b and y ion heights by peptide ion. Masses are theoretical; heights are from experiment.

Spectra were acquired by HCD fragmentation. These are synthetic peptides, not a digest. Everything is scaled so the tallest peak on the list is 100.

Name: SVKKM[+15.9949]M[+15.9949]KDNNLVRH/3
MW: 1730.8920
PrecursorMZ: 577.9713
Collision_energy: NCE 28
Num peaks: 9
156.077 50 y1
411.246 50 y3
433.235 25 b7^2
490.749 25 b8^2
645.308 50 y10^2
709.356 100 y11^2
752.416 50 y6
773.403 100 y12^2
788.919 25 b13^2

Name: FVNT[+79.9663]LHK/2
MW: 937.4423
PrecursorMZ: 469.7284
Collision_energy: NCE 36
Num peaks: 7
147.113 54 y1
247.144 31 b2
284.172 100 y2
396.194 4 y6^2
397.256 23 y3
692.313 19 y5
791.381 9 y6

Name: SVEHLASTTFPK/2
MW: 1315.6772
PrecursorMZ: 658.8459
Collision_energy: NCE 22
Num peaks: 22
147.113 2 y1
187.108 14 b2
244.166 71 y2
316.150 5 b3
391.234 9 y3
453.209 37 b4
492.282 6 y4
501.274 91 y9^2
565.796 100 y10^2
566.293 71 b5
593.329 7 y5
615.330 6 y11^2
637.330 27 b6
680.361 26 y6
724.362 7 b7
751.398 88 y7
825.410 2 b8
864.483 53 y8
926.458 8 b9
1001.541 23 y9
1073.526 27 b10
1130.584 20 y10